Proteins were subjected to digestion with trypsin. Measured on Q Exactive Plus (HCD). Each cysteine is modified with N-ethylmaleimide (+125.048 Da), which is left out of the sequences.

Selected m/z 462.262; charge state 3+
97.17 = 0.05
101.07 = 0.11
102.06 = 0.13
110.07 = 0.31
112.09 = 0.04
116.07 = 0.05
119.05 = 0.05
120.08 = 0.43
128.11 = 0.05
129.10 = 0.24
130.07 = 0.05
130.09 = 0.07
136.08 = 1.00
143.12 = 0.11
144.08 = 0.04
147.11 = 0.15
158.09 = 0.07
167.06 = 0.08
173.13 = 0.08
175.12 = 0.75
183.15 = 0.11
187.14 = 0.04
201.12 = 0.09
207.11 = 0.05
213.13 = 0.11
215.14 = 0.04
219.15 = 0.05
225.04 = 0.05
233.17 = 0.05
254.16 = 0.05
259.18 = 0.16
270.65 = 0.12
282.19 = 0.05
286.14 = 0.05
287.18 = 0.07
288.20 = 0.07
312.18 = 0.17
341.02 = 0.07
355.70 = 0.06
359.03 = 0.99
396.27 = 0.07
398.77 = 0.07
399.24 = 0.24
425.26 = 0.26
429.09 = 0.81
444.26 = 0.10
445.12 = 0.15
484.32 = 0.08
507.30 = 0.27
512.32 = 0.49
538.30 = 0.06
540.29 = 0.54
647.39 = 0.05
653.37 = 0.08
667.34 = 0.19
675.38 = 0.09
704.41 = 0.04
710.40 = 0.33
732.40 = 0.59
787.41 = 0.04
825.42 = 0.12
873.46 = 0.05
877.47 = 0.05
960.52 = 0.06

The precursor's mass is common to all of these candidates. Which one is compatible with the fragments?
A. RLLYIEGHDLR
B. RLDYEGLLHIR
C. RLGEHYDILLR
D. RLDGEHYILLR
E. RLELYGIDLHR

Choice E (RLELYGIDLHR).

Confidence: high
Fragment assignments: 102.06 is imm. E; 110.07 is imm. H; 112.09 is imm. R-17; 136.08 is imm. Y; 158.09 is y1-17; 175.12 is y1; 213.13 is y3^2+; 270.65 is y4^2+; 286.14 is internal-GID; 312.18 is y2; 355.70 is y6^2+; 399.24 is b3; 425.26 is y3; 484.32 is a4; 512.32 is b4; 540.29 is y4; 647.39 is a5; 653.37 is y5; 675.38 is b5; 704.41 is a6; 710.40 is y6; 732.40 is b6; 873.46 is y7; 960.52 is b8